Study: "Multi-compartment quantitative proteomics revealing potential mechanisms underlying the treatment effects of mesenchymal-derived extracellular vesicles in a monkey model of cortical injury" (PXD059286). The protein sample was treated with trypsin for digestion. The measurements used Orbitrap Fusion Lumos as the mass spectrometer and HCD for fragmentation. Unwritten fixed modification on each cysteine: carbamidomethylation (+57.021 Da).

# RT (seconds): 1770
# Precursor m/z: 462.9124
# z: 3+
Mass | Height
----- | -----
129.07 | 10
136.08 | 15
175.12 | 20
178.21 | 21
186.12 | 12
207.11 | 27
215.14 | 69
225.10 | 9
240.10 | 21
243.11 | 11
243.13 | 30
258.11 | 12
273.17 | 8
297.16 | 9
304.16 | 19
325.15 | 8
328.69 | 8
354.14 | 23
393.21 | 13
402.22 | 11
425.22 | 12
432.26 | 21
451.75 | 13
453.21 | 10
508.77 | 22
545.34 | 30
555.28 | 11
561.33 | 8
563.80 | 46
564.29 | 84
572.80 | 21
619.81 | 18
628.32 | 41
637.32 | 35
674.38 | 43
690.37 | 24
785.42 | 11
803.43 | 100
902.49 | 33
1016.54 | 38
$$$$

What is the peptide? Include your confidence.
IEQNVEELKER
Probability correct: 99%

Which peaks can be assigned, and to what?
y1+ = 175.12; a2+ = 215.14; EQ-H2O internal = 240.10; QN internal = 243.11; b2+ = 243.13; EQ internal = 258.11; y4++ = 273.17; y2+ = 304.16; y5-H2O++ = 328.69; y6-H2O++ = 393.21; y6++ = 402.22; y10+++ = 425.22; y3+ = 432.26; y7++ = 451.75; y8++ = 508.77; y4+ = 545.34; y9-H2O++ = 563.80; y9-NH3++ = 564.29; y9++ = 572.80; y10-H2O++ = 628.32; y10++ = 637.32; y5+ = 674.38; y6-H2O+ = 785.42; y6+ = 803.43; y7+ = 902.49; y8+ = 1016.54